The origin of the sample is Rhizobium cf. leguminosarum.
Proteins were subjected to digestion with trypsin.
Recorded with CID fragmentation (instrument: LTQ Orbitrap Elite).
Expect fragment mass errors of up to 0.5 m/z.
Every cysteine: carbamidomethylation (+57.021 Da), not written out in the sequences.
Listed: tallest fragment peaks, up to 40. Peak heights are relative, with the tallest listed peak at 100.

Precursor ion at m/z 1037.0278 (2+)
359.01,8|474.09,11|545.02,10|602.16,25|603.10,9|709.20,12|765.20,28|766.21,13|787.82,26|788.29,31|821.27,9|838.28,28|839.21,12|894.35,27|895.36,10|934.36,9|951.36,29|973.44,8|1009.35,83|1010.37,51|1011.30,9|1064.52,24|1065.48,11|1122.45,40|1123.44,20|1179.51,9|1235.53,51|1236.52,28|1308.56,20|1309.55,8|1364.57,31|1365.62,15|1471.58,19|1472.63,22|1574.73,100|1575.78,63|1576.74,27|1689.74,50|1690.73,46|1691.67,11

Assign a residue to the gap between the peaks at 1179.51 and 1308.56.
The match is glutamate (E): gap 129.05, residue mass 129.04.

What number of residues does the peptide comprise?
The peptide has 19 residues.

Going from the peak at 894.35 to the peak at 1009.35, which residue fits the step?
Between the peaks lies a gap of 115.00, matching aspartate (D), for which the residue mass is 115.03.

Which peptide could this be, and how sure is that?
{"GNVIDPLELIDEYGADALR": "99%"}

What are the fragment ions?
1574.73 → y14
1009.35 → y9
1575.78 → y14 M+1
1010.37 → y9 M+1
1235.53 → y11
1689.74 → y15
1690.73 → y15 M+1
1122.45 → y10
788.29 → y14^2
1364.57 → y12
951.36 → b9 or y17^2
838.28 → b8
765.20 → y7
1236.52 → y11 M+1
894.35 → y8
602.16 → y6
1064.52 → b10
1472.63 → b13 M+1
1308.56 → b12
1123.44 → y10 M+1
1471.58 → b13
1365.62 → y12 M+1
766.21 → y7 M+1
839.21 → b8 M+1
709.20 → b7
474.09 → y4
1065.48 → b10 M+1
895.36 → y8 M+1
603.10 → y6 M+1
1179.51 → b11
934.36 → b9-NH3
821.27 → b8-NH3
1309.55 → b12 M+1
359.01 → y3

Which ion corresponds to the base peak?
The ion y14 gives the peak at m/z 1574.73; it corresponds to the last 14 residues (PLELIDEYGADALR), charge 1+.